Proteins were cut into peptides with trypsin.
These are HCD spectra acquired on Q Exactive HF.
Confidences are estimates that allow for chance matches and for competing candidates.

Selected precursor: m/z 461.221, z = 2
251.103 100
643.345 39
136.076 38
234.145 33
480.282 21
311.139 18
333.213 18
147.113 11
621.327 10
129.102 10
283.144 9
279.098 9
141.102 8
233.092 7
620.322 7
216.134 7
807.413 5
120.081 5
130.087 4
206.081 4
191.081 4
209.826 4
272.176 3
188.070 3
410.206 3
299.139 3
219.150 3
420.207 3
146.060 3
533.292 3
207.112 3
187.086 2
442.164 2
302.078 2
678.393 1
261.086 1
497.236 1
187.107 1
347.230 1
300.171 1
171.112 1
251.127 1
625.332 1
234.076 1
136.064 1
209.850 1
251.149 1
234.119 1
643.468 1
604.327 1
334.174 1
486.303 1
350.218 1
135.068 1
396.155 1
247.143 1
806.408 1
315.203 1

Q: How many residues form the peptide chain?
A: 7 residues long.

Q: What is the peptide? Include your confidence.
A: DYYFVSK 0.99

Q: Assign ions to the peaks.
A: 251.103 = a2, 643.345 = y5, 136.076 = immonium Y, 234.145 = y2, 480.282 = y4, 311.139 = internal-YF, 333.213 = y3, 147.113 = y1, 129.102 = y1-H2O, 283.144 = internal-YF-CO, 279.098 = b2, 216.134 = y2-H2O, 120.081 = immonium F, 130.087 = y1-NH3, 410.206 = internal-YFV, 219.150 = internal-FV-CO, 442.164 = b3, 261.086 = b2-H2O, 497.236 = internal-YFVS, 187.107 = internal-VS, 625.332 = y5-H2O, 334.174 = internal-FVS, 247.143 = internal-FV, 806.408 = y6, 315.203 = y3-H2O

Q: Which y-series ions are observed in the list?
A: y1, y2, y3, y4, y5 and y6.

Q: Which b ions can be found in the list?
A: b2 and b3.

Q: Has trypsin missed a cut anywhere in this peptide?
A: None were missed.